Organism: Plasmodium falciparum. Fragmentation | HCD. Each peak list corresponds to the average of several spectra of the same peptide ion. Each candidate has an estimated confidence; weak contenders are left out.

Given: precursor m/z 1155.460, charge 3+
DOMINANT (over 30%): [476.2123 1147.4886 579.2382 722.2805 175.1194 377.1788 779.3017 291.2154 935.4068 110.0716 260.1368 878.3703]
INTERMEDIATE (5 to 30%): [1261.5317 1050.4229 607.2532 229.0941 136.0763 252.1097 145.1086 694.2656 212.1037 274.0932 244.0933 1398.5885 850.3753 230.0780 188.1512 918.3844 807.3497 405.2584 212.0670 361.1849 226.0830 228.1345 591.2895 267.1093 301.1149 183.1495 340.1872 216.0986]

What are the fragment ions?
110.0716 [immonium H], 145.1086 [cleaved tag], 175.1194 [y1], 212.1037 [internal NP], 216.0986 [internal DQ-28], 230.0780 [internal DN], 244.0933 [internal DQ], 252.1097 [internal HN], 260.1368 [b1], 267.1093 [internal EH], 301.1149 [internal GDQ], 340.1872 [internal PLE], 361.1849 [b2], 377.1788 [y3], 476.2123 [b3], 579.2382 [y5], 591.2895 [internal PLEHN], 607.2532 [b4], 694.2656 [y6], 722.2805 [b5], 779.3017 [b6], 807.3497 [y7], 850.3753 [a7], 878.3703 [b7], 918.3844 [y8-17], 1050.4229 [b9], 1147.4886 [y10], 1261.5317 [y11], 1398.5885 [y12]

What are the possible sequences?
[iTRAQ4plex]-DTDMDGVGDQC[Carbamidomethyl]DNC[Carbamidomethyl]PLEHNPDQLDSDSDR [99%]

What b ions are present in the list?
b1, b2, b3, b4, b5, b6, b7 and b9.

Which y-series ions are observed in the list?
y1, y3, y5, y6, y7, y10, y11 and y12.